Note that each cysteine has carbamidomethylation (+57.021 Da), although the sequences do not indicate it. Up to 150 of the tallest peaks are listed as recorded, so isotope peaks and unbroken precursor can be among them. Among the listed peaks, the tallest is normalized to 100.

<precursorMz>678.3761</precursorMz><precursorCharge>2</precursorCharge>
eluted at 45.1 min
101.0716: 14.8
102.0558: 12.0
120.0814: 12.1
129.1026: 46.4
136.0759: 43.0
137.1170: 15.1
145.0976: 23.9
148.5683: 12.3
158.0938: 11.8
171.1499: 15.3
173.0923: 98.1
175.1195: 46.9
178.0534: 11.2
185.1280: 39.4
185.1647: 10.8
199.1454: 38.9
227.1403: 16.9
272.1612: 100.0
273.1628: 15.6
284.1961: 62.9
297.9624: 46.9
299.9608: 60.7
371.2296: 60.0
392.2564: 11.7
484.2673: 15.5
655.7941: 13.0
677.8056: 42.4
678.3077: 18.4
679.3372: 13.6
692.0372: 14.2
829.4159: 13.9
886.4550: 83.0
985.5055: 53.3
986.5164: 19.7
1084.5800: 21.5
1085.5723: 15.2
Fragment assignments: {"185.1280": "y1 +R[Label:13C(6)15N(4)]", "284.1961": "y2 +V", "886.4550": "y8", "985.5055": "y9 +V", "1084.5800": "y10 +V", "173.0923": "b2 +TA", "272.1612": "b3 +V", "371.2296": "b4 +V", "145.0976": "a2", "171.1499": "int. VV-CO", "199.1454": "int. VV", "273.1628": "b3 M+1", "986.5164": "y9 M+1"}
Top candidate: TAVVVGTITDDVR[Label:13C(6)15N(4)]
Assignment confidence: confident
PTMs: a heavy SILAC label on R13
Chemical formula: C51[13C]6H100N12[15N]4O21
Precursor error: +3.3 ppm
Bond coverage: 6 of 12
Source protein: Large ribosomal subunit protein eL18 (RPL18, Q07020)
Position in protein: 79-91
Residues whose order the peaks leave open: T1-A2, G6-D11

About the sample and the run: SILAC-labeled Huh7.5 cells, biotin labeling, streptavidin pull-down of mixed light/heavy lysates, SDS-PAGE and in-gel trypsin digestion; nanoAcquity C18 60 min gradient, Q Exactive DDA top15 HCD. Enzyme used for proteolysis: trypsin. Which instrument and fragmentation? Q Exactive and HCD.